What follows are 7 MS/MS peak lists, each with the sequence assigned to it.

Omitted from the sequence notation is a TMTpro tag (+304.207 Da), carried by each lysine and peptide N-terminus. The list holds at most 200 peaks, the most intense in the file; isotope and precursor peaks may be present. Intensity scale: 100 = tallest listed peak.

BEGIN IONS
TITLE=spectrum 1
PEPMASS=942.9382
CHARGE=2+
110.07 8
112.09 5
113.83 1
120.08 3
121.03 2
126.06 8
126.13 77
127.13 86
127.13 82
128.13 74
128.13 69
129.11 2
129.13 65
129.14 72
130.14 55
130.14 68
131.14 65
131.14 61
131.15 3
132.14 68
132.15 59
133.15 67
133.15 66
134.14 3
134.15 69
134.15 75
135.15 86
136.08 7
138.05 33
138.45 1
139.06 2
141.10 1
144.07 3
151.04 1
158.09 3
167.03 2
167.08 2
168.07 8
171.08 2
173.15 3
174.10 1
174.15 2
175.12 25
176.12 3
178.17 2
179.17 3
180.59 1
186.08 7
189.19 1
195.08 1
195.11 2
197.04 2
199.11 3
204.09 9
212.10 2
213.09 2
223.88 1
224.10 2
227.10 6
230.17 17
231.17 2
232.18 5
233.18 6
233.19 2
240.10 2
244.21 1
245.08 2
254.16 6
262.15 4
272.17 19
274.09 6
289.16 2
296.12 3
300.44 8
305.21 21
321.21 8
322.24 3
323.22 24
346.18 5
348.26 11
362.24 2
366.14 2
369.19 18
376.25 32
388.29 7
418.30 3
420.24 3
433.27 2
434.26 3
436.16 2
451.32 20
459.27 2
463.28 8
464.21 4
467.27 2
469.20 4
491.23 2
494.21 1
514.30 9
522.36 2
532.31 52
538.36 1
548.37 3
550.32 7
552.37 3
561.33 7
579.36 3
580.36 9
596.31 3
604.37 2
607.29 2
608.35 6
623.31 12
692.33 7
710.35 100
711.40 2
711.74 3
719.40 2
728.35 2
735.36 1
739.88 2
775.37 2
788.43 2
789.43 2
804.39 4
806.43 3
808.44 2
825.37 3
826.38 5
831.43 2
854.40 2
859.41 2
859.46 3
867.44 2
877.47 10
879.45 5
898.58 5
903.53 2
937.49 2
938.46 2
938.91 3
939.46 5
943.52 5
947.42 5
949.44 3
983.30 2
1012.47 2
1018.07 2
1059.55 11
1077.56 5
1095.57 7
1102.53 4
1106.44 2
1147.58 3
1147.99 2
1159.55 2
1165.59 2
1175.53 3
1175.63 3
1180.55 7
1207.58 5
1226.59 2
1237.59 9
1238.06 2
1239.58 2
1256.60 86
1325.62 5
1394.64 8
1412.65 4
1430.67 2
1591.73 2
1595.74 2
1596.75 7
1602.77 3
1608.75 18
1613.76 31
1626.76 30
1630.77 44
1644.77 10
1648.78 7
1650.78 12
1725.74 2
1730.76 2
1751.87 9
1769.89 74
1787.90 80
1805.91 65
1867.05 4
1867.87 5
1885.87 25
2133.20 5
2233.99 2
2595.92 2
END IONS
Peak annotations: 175.12 y1, 262.15 y2, 623.31 y5, 710.35 y6, 825.37 y7, 938.46 y8, 376.25 b1, 463.28 b2, 947.42 b6, 1175.53 b8, 158.09 y1-NH3, 692.33 y6-H2O, 1237.59 y11-H2O, 532.31 b3-H3PO4, 1077.56 b8-H3PO4, 348.26 a1, 112.09 imm. R-NH3, 129.11 imm. R, 136.08 imm. Y, 305.21 tag ion, 126.13 tag reporter, 127.13 tag reporter, 127.13 tag reporter, 128.13 tag reporter, 128.13 tag reporter, 129.13 tag reporter, 129.14 tag reporter, 130.14 tag reporter, 130.14 tag reporter, 131.14 tag reporter, 131.14 tag reporter, 131.15 tag reporter, 132.14 tag reporter, 132.15 tag reporter, 133.15 tag reporter, 133.15 tag reporter, 134.14 tag reporter, 134.15 tag reporter, 134.15 tag reporter, 135.15 tag reporter, 176.12 y1 13C
Best hit: ASS(ph)PGYIDSPTYSR - near certain, 98%

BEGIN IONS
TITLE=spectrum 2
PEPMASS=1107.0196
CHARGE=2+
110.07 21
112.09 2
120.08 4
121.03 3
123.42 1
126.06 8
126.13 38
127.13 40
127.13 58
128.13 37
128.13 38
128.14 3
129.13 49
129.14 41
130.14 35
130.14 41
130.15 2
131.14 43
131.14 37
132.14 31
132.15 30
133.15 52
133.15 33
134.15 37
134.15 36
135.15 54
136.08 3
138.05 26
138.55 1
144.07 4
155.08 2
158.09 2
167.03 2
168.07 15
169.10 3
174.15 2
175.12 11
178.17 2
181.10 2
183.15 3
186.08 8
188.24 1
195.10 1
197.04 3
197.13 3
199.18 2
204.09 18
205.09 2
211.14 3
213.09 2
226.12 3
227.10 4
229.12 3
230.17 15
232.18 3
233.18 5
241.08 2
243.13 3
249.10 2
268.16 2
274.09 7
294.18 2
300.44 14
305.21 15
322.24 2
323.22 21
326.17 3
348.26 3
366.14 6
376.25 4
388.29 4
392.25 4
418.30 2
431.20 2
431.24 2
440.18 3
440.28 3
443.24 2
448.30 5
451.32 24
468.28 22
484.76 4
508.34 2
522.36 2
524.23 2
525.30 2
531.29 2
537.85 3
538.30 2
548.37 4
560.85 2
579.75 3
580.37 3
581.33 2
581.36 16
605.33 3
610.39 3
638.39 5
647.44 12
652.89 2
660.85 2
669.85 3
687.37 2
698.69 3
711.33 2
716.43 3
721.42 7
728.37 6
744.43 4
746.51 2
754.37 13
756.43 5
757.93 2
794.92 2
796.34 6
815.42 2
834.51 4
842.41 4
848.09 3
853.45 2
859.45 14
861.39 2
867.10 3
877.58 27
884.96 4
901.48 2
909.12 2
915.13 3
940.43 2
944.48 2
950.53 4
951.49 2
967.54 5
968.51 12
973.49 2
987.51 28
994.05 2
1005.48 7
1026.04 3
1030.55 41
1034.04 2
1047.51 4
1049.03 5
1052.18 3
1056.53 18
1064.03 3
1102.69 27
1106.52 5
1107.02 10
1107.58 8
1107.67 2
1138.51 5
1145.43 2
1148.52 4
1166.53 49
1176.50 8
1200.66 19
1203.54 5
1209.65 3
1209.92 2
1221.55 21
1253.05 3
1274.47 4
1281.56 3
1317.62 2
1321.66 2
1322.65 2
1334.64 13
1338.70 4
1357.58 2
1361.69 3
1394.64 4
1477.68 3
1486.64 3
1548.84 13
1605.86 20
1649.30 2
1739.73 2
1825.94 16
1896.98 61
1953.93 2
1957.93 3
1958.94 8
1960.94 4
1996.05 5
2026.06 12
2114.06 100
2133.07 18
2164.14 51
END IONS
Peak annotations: 175.12 y1, 538.30 y4, 754.37 y6, 940.43 y8, 1166.53 y10, 1281.56 y11, 1394.64 y12, 468.28 b1, 525.30 b2, 638.39 b3, 1047.51 b6, 158.09 y1-NH3, 1148.52 y10-H2O, 1477.68 y13-H3PO4, 721.42 b4-H3PO4, 834.51 b5-H3PO4, 1361.69 b10-H3PO4, 440.28 a1, 610.39 a3, 1107.02 p++, 112.09 imm. R-NH3, 136.08 imm. Y, 305.21 tag ion, 126.13 tag reporter, 127.13 tag reporter, 127.13 tag reporter, 128.13 tag reporter, 128.13 tag reporter, 128.14 tag reporter, 129.13 tag reporter, 129.14 tag reporter, 130.14 tag reporter, 130.14 tag reporter, 130.15 tag reporter, 131.14 tag reporter, 131.14 tag reporter, 132.14 tag reporter, 132.15 tag reporter, 133.15 tag reporter, 133.15 tag reporter, 134.15 tag reporter, 134.15 tag reporter, 135.15 tag reporter
Best hit: YGLT(ph)LDPEADSEYLSR - very likely, 90%

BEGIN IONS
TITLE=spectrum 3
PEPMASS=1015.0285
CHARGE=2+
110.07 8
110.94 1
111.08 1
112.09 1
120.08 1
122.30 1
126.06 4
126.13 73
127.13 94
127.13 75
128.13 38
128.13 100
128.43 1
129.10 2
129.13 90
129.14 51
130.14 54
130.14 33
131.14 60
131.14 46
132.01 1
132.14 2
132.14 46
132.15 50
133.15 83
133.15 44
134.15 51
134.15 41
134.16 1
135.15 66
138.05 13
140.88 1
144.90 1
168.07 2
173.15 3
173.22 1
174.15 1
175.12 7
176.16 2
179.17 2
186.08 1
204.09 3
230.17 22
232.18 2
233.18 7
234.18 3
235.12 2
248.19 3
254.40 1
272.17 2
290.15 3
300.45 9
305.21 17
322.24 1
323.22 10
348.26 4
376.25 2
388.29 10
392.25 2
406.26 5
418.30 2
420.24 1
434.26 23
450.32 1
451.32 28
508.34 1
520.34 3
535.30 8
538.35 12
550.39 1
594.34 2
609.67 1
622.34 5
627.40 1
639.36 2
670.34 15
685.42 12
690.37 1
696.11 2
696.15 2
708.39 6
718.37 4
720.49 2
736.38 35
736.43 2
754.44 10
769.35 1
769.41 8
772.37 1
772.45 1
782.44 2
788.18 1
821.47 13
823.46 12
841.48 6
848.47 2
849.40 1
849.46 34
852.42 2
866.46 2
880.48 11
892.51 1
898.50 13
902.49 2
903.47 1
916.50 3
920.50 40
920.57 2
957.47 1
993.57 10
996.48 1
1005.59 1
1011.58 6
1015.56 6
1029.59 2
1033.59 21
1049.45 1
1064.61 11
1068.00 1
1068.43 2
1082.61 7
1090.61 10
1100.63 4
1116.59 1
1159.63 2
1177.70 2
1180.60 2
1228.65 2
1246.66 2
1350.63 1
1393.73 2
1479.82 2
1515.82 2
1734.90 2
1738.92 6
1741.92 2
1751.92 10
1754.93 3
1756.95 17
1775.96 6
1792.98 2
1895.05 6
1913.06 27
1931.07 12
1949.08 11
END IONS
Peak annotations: 451.32 y1, 538.35 y2, 685.42 y3, 852.42 y4, 996.48 y6, 1180.60 y8, 434.26 b1, 535.30 b2, 622.34 b3, 736.38 b4, 849.46 b5, 920.50 b6, 1033.59 b7, 1090.61 b8, 520.34 y2-H2O, 754.44 y4-H3PO4, 841.48 y5-H3PO4, 898.50 y6-H3PO4, 1011.58 y7-H3PO4, 1082.61 y8-H3PO4, 718.37 b4-H2O, 902.49 b6-H2O, 903.47 b6-NH3, 1159.63 b9-H2O, 1246.66 b10-H3PO4, 1393.73 b11-H3PO4, 406.26 a1, 594.34 a3, 708.39 a4, 821.47 a5, 892.51 a6, 1005.59 a7, 120.08 imm. F, 305.21 tag ion, 126.13 tag reporter, 127.13 tag reporter, 127.13 tag reporter, 128.13 tag reporter, 128.13 tag reporter, 129.13 tag reporter, 129.14 tag reporter, 130.14 tag reporter, 130.14 tag reporter, 131.14 tag reporter, 131.14 tag reporter, 132.14 tag reporter, 132.14 tag reporter, 132.15 tag reporter, 133.15 tag reporter, 133.15 tag reporter, 134.15 tag reporter, 134.15 tag reporter, 134.16 tag reporter, 135.15 tag reporter
Best hit: ETSNIALGSS(ph)FSK - very likely, 90%; alternatively ETSNIALGS(ph)SFSK - long shot, 10%
Too few site-determining ions to place the modification firmly.

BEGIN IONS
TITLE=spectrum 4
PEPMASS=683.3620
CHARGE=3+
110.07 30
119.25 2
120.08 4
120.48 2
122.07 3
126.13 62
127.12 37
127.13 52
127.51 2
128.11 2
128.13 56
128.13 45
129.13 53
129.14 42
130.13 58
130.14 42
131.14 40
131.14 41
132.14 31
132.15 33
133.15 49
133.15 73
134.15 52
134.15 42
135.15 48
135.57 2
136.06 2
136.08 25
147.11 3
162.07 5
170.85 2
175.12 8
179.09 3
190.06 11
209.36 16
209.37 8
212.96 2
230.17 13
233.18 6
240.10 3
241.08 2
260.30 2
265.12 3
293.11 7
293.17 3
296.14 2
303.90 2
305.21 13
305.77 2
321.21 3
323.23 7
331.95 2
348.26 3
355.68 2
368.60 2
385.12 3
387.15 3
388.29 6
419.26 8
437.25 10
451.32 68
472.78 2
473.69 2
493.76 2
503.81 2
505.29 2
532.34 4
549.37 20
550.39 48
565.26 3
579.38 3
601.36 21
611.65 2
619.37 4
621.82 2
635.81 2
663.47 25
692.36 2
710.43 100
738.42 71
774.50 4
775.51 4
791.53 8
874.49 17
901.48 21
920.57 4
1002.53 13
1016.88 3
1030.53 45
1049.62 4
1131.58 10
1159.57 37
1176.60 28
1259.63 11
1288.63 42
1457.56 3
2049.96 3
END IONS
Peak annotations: 451.32 y1, 550.39 y2, 663.47 y3, 791.53 y4, 920.57 y5, 1049.62 y6, 419.26 b1, 532.34 b2, 774.50 y4-NH3, 601.36 b3-H3PO4, 738.42 b4-H3PO4, 901.48 b5-H3PO4, 1030.53 b6-H3PO4, 1159.57 b7-H3PO4, 265.12 int YE-CO, 293.11 int YE, 387.15 int EEQ, 110.07 imm. H, 136.08 imm. Y, 305.21 tag ion, 126.13 tag reporter, 127.12 tag reporter, 127.13 tag reporter, 128.13 tag reporter, 128.13 tag reporter, 129.13 tag reporter, 129.14 tag reporter, 130.13 tag reporter, 130.14 tag reporter, 131.14 tag reporter, 131.14 tag reporter, 132.14 tag reporter, 132.15 tag reporter, 133.15 tag reporter, 133.15 tag reporter, 134.15 tag reporter, 134.15 tag reporter, 135.15 tag reporter
Best hit: NIS(ph)HYEEQLVK - near certain, 99%

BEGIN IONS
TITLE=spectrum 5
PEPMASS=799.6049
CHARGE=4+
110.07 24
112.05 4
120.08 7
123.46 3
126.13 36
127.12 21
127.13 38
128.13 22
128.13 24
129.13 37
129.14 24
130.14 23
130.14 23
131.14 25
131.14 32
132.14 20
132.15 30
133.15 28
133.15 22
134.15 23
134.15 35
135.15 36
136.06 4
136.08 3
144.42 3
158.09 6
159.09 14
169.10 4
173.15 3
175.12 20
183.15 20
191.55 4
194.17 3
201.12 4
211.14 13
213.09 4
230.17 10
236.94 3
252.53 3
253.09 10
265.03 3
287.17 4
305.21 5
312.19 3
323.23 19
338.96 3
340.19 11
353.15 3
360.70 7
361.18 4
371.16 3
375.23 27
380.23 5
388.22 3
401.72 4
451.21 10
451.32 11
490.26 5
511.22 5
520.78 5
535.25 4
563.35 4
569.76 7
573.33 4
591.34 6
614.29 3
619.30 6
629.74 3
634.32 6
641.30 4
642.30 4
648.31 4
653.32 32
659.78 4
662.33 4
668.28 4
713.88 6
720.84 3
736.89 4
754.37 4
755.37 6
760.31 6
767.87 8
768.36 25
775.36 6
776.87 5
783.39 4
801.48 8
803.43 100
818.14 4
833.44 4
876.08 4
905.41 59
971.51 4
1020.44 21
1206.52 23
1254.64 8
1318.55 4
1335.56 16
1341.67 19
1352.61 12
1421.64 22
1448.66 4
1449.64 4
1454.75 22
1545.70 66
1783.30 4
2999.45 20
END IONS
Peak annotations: 175.12 y1, 375.23 y3, 490.26 y4, 653.32 y5, 768.36 y6, 905.41 y7, 1020.44 y8, 1206.52 y9, 1448.66 y11, 1545.70 y12, 360.70 b4++, 451.21 b5++, 535.25 b7++, 1335.56 b9, 668.28 b9++, 158.09 y1-NH3, 803.43 b5-H3PO4, 569.76 b8-H3PO4++, 1318.55 b9-NH3, 619.30 b9-H3PO4++, 659.78 b9-NH3++, 1352.61 b10-H3PO4, 760.31 b11-H2O++, 776.87 b12-H3PO4++, 169.10 int PA, 183.15 int IP-CO, 201.12 int SI, 211.14 int IP, 253.09 int DH, 340.19 int PLE, 641.30 int PLEWD, 110.07 imm. H, 136.08 imm. Y, 159.09 imm. W, 305.21 tag ion, 126.13 tag reporter, 127.12 tag reporter, 127.13 tag reporter, 128.13 tag reporter, 128.13 tag reporter, 129.13 tag reporter, 129.14 tag reporter, 130.14 tag reporter, 130.14 tag reporter, 131.14 tag reporter, 131.14 tag reporter, 132.14 tag reporter, 132.15 tag reporter, 133.15 tag reporter, 133.15 tag reporter, 134.15 tag reporter, 134.15 tag reporter, 135.15 tag reporter
Best hit: SGRDT(ph)PAS(ph)VDSIPLEWDHDYDLSR - very likely, 95%

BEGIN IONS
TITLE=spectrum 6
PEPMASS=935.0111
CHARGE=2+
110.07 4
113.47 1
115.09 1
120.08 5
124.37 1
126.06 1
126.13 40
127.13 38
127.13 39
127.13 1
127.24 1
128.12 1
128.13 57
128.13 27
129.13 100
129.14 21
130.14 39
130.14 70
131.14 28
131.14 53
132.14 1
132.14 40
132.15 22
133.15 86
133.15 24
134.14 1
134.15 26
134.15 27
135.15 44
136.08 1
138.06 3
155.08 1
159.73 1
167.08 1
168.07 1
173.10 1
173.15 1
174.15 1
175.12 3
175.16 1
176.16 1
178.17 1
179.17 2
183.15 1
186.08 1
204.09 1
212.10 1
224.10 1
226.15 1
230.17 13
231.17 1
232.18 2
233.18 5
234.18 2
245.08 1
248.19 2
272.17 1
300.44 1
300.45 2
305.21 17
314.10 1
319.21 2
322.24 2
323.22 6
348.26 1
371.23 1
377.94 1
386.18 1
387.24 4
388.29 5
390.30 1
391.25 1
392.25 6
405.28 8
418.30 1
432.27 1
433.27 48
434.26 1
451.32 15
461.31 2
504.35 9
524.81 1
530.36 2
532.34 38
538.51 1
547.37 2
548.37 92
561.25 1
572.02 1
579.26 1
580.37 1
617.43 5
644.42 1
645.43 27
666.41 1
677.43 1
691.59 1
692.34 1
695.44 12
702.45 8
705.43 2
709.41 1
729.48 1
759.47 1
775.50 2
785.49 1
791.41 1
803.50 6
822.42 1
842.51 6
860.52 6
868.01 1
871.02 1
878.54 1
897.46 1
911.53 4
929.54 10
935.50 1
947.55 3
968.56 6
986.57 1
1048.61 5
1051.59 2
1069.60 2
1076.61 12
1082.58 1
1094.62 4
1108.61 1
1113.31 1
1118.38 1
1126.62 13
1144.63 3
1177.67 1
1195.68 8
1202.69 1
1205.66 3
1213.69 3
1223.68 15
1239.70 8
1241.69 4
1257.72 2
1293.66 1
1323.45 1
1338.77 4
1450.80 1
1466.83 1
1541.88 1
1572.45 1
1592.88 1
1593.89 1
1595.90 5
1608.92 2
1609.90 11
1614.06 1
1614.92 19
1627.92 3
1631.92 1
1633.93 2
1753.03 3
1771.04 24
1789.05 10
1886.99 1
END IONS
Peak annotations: 451.32 y1, 548.37 y2, 695.44 y3, 842.51 y4, 433.27 b1, 532.34 b2, 645.43 b3, 702.45 b4, 803.50 b5, 860.52 b6, 530.36 y2-H2O, 911.53 y5-H3PO4, 968.56 y6-H3PO4, 1069.60 y7-H3PO4, 1126.62 y8-H3PO4, 1239.70 y9-H3PO4, 1338.77 y10-H3PO4, 785.49 b5-H2O, 929.54 b7-H3PO4, 1076.61 b8-H3PO4, 1223.68 b9-H3PO4, 405.28 a1, 504.35 a2, 617.43 a3, 775.50 a5, 371.23 int VIGT, 120.08 imm. F, 305.21 tag ion, 126.13 tag reporter, 127.13 tag reporter, 127.13 tag reporter, 127.13 tag reporter, 128.12 tag reporter, 128.13 tag reporter, 128.13 tag reporter, 129.13 tag reporter, 129.14 tag reporter, 130.14 tag reporter, 130.14 tag reporter, 131.14 tag reporter, 131.14 tag reporter, 132.14 tag reporter, 132.14 tag reporter, 132.15 tag reporter, 133.15 tag reporter, 133.15 tag reporter, 134.14 tag reporter, 134.15 tag reporter, 134.15 tag reporter, 135.15 tag reporter
Best hit: QVIGTGS(ph)FFPK - near certain, 99%

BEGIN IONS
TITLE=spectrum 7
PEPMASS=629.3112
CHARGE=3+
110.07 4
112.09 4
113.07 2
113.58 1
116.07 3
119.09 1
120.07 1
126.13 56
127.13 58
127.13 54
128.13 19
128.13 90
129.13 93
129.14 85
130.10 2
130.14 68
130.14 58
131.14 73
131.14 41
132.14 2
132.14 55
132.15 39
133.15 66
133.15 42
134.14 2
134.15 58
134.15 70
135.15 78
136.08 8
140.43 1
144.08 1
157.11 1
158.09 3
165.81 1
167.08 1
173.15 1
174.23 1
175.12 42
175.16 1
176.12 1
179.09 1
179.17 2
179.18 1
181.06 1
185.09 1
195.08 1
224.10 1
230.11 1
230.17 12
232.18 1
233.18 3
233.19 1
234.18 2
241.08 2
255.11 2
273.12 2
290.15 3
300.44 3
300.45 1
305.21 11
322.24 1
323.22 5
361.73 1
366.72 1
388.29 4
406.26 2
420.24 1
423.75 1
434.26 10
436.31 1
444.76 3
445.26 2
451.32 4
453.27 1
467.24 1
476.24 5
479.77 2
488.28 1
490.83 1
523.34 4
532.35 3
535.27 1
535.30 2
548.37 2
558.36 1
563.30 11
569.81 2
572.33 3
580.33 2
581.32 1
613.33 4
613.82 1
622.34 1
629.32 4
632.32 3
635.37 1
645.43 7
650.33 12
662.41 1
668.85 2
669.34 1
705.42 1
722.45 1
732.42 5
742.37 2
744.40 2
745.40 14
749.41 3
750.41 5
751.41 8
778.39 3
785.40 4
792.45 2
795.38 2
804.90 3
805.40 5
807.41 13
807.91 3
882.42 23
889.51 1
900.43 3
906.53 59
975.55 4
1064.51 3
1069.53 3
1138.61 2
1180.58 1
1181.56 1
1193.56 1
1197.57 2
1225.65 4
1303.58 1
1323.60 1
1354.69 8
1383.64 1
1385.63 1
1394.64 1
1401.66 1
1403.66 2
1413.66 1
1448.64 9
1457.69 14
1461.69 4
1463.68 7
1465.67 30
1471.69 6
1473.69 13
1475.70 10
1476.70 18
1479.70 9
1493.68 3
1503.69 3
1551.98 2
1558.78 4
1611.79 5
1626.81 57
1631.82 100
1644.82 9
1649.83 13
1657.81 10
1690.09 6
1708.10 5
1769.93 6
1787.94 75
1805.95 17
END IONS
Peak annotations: 175.12 y1, 290.15 y2, 722.45 y3, 361.73 y3++, 906.53 y5, 434.26 b1, 563.30 b2, 650.33 b3, 157.11 y1-H2O, 158.09 y1-NH3, 273.12 y2-NH3, 705.42 y3-NH3, 792.45 y4-NH3, 889.51 y5-NH3, 444.76 y5-H2O++, 445.26 y5-NH3++, 975.55 y6-H3PO4, 488.28 y6-H3PO4++, 1138.61 y7-H3PO4, 569.81 y7-H3PO4++, 1225.65 y8-H3PO4, 613.33 y8-H3PO4++, 1354.69 y9-H3PO4, 632.32 b3-H2O, 795.38 b4-H2O, 882.42 b5-H3PO4, 406.26 a1, 535.30 a2, 622.34 a3, 635.37 int SKD, 732.42 int PSKD, 112.09 imm. R-NH3, 136.08 imm. Y, 305.21 tag ion, 126.13 tag reporter, 127.13 tag reporter, 127.13 tag reporter, 128.13 tag reporter, 128.13 tag reporter, 129.13 tag reporter, 129.14 tag reporter, 130.14 tag reporter, 130.14 tag reporter, 131.14 tag reporter, 131.14 tag reporter, 132.14 tag reporter, 132.14 tag reporter, 132.15 tag reporter, 133.15 tag reporter, 133.15 tag reporter, 134.14 tag reporter, 134.15 tag reporter, 134.15 tag reporter, 135.15 tag reporter, 176.12 y1 13C
Best hit: EESYS(ph)PSKDR - near certain, 99%

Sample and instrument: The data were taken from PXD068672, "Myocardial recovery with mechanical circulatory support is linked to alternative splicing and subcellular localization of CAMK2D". This one is from Homo sapiens. SP3 digestion with Lys-C/trypsin, serial TiO2 then Fe-NTA phosphopeptide enrichment, TMTpro labelling, high-pH reversed-phase fractionation into 12 fractions, nanoLC C18 on Q Exactive HF-X, MS2 by HCD. The sample was digested using trypsin. The instrument in this experiment was Q Exactive HF-X. The software merged each recognised isotope cluster into one peak at charge 1.